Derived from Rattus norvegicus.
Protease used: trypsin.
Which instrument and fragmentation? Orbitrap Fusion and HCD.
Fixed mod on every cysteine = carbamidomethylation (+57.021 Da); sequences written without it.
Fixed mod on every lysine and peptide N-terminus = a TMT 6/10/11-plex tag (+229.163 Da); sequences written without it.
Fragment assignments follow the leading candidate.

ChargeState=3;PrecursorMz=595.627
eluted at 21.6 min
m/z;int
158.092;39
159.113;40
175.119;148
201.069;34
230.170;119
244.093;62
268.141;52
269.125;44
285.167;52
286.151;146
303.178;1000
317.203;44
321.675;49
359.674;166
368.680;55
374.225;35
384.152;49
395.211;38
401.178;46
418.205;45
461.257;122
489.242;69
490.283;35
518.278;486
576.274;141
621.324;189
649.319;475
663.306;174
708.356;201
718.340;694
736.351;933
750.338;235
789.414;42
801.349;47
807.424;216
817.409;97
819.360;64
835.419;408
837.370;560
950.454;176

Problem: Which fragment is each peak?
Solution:
| m/z | ion |
|---|---|
| 158.092 | y1-NH3 |
| 175.119 | y1 |
| 230.170 | intact tag |
| 244.093 | internal DQ |
| 285.167 | y2-H2O |
| 286.151 | y2-NH3 |
| 303.178 | y2 |
| 317.203 | b1 |
| 374.225 | b2 |
| 401.178 | y3-NH3 |
| 418.205 | y3 |
| 461.257 | b3 |
| 489.242 | y4 |
| 490.283 | a4 |
| 518.278 | b4 |
| 576.274 | y5 |
| 621.324 | a5 |
| 649.319 | b5 |
| 663.306 | y6 |
| 708.356 | a6 |
| 718.340 | b6-H2O |
| 736.351 | b6 |
| 750.338 | y7 |
| 807.424 | a7 |
| 817.409 | b7-H2O |
| 819.360 | y8-H2O |
| 835.419 | b7 |
| 837.370 | y8 |
| 950.454 | y9 |

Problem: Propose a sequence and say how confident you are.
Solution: SGSGMSVISSSSADQR - very high